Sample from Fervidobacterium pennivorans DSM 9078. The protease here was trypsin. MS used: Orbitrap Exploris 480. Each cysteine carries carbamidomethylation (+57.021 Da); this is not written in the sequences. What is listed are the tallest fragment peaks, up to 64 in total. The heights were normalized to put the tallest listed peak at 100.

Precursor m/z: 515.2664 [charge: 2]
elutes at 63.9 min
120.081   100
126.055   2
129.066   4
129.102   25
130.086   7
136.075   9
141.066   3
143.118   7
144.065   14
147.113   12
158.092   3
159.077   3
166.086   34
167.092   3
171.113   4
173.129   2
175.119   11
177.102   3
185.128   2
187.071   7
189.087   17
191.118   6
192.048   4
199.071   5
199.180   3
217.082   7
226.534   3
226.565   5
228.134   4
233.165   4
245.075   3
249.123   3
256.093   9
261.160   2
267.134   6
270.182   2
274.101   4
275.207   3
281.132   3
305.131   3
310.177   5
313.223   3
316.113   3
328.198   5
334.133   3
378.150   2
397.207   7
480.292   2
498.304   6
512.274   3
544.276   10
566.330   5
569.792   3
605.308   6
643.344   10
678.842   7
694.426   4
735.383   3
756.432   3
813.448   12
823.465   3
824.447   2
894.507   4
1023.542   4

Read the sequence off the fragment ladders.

From precursor m/z 515.2664 and charge 2+, the neutral mass comes to 1028.518 Da.

y series, read from the C-terminus, beginning at water plus a proton (19.018):
y1 147.113: +128.095 = K
y2 310.177: +163.064 = Y
y3 397.207: +87.030 = S
y4 544.276: +147.069 = F
y5 643.344: +99.068 = V
y6 756.432: +113.088 = L/I
y7 813.448: +57.016 = G
MH+ exceeds the last y ion by 216.08, corresponding to a gap, perhaps D + T, or E + S

From the N-terminus, the b series, with one proton (1.007) as its origin:
b2 217.082: +216.075 = a gap, perhaps D + T, or E + S
b3 274.101: +57.019 = G

Partial sequence: <gap 216.075>GLVFSYK. L = Leu or Ile.

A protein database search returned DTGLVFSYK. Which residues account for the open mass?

- DT: calculated 216.075, observed 216.075
Whole peptide: calculated 1028.518 Da, measured 1028.518.

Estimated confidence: confident, 99%
Annotation: 120.081 [imm. F], 129.102 [y1-H2O], 189.087 [a2], 147.113 [y1], 813.448 [y7], 643.344 [y5], 544.276 [y4], 136.075 [imm. Y], 256.093 [b3-H2O], 397.207 [y3], 217.082 [b2], 143.118 [GL-CO internal], 130.086 [y1-NH3], 199.071 [b2-H2O], 310.177 [y2], 171.113 [GL internal], 274.101 [b3], 159.077 [TG internal], 756.432 [y6], 141.066 [TG-H2O internal], 270.182 [GLV internal]